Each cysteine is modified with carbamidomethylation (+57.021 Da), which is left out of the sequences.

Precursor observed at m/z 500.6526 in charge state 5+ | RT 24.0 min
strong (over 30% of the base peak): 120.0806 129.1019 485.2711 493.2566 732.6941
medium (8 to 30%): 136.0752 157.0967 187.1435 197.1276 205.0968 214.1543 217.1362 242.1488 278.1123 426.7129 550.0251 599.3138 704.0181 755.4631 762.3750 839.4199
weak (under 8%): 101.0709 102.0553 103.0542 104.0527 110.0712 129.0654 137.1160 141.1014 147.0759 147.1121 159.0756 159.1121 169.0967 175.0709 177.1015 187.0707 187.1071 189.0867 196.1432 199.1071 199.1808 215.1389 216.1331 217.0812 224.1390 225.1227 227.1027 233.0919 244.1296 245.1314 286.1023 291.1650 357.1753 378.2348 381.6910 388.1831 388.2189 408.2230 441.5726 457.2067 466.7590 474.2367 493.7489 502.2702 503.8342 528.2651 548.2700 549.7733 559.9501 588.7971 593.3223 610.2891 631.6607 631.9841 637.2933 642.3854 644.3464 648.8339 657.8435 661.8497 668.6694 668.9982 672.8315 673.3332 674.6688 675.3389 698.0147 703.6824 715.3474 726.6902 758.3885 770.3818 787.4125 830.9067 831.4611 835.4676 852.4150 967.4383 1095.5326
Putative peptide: FGVSSESKPEEVKKDSKNDNFK (prob. 99%)
Theoretical neutral mass: 2498.2289 Da
Precursor mass error: -0.9 ppm
Matched intensity: 38%
Observed mass: 2498.227 Da
Residues the ladder does not order: F1-G2, S7-K8, P9-E11, V12-K13, S16-K17, N18-D19, N20-F21
Explained peaks: y1 = 147.1121, y3 = 408.2230, y5 = 637.2933, y7 = 852.4150, y7^2 = 426.7129, y8 = 967.4383, y9 = 1095.5326, y9^2 = 548.2700, y11^2 = 661.8497, y11^3 = 441.5726, y14^2 = 839.4199, y14^3 = 559.9501, y16^3 = 631.6607, y17^3 = 674.6688, y18^3 = 703.6824, y19^3 = 732.6941, b2 = 205.0968, b19^3 = 698.0147, y1-H2O = 129.1019, y14-NH3^2 = 830.9067, b14-NH3^2 = 758.3885, a2 = 177.1015, int(GVS) = 244.1296, imm(E) = 102.0553, imm(F) = 120.0806, y18^3 iso1 = 704.0181

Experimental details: Sample from Homo sapiens. Experimental condition: extract: whole proteome; method: triplex SILAC (light/medium/heavy), basic reversed-phase fractionation, Q Exactive; silac mix: light lenalidomide 1 uM, medium lenalidomide 10 uM, heavy DMSO; fraction: 16. Cleaved with trypsin. Fragmentation mode: HCD.